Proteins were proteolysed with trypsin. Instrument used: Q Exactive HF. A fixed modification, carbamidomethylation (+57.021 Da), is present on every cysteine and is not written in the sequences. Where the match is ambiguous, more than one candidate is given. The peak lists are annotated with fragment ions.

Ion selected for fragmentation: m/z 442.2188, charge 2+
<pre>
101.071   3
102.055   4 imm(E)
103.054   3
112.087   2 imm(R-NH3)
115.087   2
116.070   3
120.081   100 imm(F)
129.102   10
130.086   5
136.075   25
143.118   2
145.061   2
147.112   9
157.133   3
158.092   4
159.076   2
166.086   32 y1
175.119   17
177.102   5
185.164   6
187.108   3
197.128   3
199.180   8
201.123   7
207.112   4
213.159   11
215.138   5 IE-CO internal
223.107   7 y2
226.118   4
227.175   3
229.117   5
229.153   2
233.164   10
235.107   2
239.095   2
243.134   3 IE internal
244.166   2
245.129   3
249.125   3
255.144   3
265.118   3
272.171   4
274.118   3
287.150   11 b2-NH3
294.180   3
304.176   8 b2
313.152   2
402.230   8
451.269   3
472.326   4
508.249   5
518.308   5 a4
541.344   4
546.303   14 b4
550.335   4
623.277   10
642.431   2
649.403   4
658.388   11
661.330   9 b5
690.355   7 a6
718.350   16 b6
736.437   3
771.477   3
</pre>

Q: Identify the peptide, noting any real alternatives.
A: FRIEDGF
Estimated probability: 0.85
Close rivals: none of these (0.15)